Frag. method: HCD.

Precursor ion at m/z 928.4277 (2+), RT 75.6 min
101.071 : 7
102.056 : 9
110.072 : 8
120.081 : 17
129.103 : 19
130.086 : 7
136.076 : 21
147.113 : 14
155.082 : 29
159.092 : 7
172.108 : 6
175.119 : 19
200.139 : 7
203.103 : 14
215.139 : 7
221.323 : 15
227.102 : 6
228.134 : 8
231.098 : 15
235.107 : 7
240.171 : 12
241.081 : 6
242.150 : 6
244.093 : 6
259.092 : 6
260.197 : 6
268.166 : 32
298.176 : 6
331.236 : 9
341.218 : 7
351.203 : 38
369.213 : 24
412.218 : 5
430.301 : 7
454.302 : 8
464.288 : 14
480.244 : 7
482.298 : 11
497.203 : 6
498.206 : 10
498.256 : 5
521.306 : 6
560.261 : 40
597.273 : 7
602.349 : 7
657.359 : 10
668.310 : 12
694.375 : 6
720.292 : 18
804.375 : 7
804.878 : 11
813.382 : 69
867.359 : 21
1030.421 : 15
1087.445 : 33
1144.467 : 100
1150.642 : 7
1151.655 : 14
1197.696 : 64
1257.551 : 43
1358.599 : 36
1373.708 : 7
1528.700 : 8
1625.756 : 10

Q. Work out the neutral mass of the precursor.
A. The neutral mass is 1854.841 Da, from (m/z − 1.00728) × 2.

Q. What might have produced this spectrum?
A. TEPGLTLGGYFC(cam)PQC(cam)R
Match confidence: confident
Alternative assignments: none found

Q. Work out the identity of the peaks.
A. 101.071 (Imm-Q); 102.056 (Imm-E); 120.081 (Imm-F); 136.076 (Imm-Y); 155.082 (internal PG); 175.119 (y(1)); 203.103 (a(2)); 215.139 (internal LT); 227.102 (internal EP); 228.134 (internal LGG); 231.098 (b(2)); 268.166 (internal PGL); 369.213 (internal PGLT); 480.244 (b(5)-H2O); 482.298 (internal PGLTL); 498.256 (b(5)); 560.261 (y(4)); 694.375 (b(7)-H2O); 720.292 (y(5)); 804.375 (y(14)-H2O(2+)); 804.878 (y(14)-H2O(2+) isotope); 813.382 (y(14)(2+)); 867.359 (y(6)); 1030.421 (y(7)); 1087.445 (y(8)); 1144.467 (y(9)); 1257.551 (y(10)); 1358.599 (y(11)); 1528.700 (y(13)); 1625.756 (y(14))